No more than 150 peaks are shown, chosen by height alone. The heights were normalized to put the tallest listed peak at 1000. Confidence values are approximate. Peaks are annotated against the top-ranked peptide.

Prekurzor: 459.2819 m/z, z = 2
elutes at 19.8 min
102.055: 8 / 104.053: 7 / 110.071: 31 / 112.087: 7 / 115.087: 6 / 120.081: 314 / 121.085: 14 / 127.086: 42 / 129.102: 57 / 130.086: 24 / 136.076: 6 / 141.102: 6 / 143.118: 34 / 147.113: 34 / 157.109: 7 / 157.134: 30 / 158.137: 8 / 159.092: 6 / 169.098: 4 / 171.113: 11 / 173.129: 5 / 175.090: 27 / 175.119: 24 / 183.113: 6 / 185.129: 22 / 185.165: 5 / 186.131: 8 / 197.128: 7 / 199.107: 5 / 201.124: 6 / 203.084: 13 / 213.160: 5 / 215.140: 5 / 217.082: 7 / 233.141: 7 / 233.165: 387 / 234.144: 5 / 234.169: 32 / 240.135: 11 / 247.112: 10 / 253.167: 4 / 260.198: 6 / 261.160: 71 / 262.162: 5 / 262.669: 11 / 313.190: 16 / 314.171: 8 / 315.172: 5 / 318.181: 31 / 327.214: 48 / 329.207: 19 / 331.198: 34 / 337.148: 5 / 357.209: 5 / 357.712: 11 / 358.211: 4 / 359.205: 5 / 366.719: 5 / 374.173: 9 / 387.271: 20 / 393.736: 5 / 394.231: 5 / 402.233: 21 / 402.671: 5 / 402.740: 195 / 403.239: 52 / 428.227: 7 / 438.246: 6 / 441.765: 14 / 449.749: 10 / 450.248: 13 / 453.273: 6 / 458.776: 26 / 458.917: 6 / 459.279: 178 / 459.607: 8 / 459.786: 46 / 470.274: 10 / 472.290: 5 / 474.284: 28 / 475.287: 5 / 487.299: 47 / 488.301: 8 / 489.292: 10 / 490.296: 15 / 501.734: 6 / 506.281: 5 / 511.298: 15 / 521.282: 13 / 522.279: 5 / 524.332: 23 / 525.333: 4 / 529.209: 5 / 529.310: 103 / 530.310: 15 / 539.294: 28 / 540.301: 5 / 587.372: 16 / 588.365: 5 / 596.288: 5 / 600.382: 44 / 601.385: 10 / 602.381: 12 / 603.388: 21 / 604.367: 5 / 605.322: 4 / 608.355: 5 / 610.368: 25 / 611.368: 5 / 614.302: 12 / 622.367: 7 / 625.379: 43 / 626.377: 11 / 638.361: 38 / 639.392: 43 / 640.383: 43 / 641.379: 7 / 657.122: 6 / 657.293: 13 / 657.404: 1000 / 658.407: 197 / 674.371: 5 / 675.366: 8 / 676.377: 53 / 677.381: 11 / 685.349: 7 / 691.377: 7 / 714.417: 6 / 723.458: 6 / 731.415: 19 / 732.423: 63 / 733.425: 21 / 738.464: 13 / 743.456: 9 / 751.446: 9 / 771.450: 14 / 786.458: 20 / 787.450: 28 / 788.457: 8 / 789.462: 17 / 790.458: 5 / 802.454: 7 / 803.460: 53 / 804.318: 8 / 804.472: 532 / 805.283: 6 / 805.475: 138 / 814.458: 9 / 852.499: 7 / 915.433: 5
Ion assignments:
mz,ion
657.404,b6
658.407,b6 iso1
459.279,parent^2
261.160,y3
732.423,y7
129.102,y1-H2O
640.383,b6-NH3
639.392,b6-H2O
147.113,y1
130.086,y1-NH3
733.425,y7 iso1
329.207,b6^2
789.462,y8
771.450,b8
357.712,b7^2
743.456,a8
112.087,Imm-R-NH3
714.417,b7
366.719,y7^2
262.162,y3 iso1
359.205,internal TRT
472.290,internal ITRT
169.098,b2-NH3
358.211,b7^2 iso1
Hits:
1. KGITRTGGK (prob. 0.75)
Likely interfering peptide: RPTPSVITHLVR (3+), giving y1 175.119, y3 387.271, y4 524.332, b5 539.294, y5 625.379, b6 638.361, y6 738.464, b7 751.446, b8 852.499

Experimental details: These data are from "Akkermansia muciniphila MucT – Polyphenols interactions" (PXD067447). Source organism: Akkermansia muciniphila ATCC BAA-835. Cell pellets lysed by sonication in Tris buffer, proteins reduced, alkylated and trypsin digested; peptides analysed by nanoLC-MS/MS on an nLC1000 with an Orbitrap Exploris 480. Conditions of this sample: strain: MucT (ATCC BAA-835); material: cells; medium: basal medium; treatment: vehicle control; time: 12 h. Digestion was done with trypsin. The instrument in this experiment was Orbitrap Exploris 480; ions were fragmented by HCD.